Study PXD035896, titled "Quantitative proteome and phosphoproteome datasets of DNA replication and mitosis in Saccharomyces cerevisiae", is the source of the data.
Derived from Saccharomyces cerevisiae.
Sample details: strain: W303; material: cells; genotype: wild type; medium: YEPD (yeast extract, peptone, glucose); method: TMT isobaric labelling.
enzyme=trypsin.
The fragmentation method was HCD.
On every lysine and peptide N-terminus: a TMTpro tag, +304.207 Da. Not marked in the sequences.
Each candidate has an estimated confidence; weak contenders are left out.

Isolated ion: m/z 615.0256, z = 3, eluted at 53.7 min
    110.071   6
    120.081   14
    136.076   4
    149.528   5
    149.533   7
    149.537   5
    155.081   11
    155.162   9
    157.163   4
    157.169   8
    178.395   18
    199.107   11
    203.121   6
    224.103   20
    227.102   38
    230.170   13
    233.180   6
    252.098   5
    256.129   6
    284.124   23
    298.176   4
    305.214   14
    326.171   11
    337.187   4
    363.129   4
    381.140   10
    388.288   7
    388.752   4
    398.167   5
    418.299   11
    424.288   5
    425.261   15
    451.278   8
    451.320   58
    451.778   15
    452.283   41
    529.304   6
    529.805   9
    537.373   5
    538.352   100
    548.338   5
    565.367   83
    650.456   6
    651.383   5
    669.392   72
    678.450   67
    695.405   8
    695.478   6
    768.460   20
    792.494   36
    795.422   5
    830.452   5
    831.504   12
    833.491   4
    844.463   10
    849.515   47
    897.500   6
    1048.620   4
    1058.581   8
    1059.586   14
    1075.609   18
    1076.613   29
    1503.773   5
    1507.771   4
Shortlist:
#1 FLINGPEVMSK (confidence 0.99)
Modifications: only the fixed ones | Formula: C72[13C]14H141N15[15N]4O22S | Mass error: -1.1 ppm | Explained intensity: 69% | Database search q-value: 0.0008 | From protein: Cell division control protein 48 (CDC48, P25694) | Residues: 277-287 | Organism: Saccharomyces cerevisiae | Specificity: one end was not made by the enzyme
Fragment matches:
120.081,F immonium
155.081,GP internal
199.107,PE-CO internal
227.102,PE internal
284.124,GPE internal
305.214,cleaved tag
326.171,PEV internal
398.167,NGPE internal
424.288,a1+
451.320,y1+
452.283,b1+
537.373,a2+
538.352,y2+
565.367,b2+
650.456,a3+
651.383,y3-H2O+
669.392,y3+
678.450,b3+
768.460,y4+
792.494,b4+
831.504,b5-H2O+
849.515,b5+
897.500,y5+
1058.581,b7-NH3+
1075.609,b7+